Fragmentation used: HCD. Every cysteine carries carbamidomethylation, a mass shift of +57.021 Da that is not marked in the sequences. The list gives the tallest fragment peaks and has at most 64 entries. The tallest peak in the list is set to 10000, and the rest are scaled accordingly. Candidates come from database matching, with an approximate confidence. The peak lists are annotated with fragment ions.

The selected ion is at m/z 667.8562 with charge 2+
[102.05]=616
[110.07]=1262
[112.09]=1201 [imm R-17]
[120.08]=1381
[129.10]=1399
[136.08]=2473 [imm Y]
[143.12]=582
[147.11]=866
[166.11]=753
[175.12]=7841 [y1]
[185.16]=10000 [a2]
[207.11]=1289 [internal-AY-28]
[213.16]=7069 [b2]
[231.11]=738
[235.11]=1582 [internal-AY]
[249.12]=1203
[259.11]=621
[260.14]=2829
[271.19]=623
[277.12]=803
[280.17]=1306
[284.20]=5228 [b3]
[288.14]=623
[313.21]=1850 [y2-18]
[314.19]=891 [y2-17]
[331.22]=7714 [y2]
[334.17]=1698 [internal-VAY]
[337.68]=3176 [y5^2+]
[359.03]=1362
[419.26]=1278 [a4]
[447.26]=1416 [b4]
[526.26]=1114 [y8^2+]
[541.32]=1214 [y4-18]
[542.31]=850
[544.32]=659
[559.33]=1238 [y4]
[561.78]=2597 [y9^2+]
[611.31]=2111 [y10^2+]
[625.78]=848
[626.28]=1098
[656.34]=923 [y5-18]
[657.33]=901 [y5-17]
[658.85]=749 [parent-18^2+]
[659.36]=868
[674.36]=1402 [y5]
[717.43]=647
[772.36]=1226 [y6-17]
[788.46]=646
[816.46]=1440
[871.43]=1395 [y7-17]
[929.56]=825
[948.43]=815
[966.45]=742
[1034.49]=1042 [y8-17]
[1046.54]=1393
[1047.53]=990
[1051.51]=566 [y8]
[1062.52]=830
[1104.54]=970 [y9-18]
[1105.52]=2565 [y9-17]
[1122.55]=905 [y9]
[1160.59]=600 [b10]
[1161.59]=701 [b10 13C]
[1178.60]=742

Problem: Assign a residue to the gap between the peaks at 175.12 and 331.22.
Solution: The separation is 156.10, consistent with arginine (R) at residue mass 156.10.

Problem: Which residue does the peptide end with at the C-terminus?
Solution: Arginine, R.

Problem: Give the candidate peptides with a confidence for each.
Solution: IVAYVDDLDRR
ID confidence: confident
Other candidates: none found

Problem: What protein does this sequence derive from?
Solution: Transcription elongation regulator 1 (TCERG1, O14776), residues 1071 to 1081.

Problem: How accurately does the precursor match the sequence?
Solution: The calculated m/z equals 667.8568; accordingly, the error equals -0.9 ppm.

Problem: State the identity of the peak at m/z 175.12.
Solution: The ion at m/z 175.12 is y1, corresponding to the last residue (R), charge 1+.

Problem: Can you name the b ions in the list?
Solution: b2, b3, b4 and b10.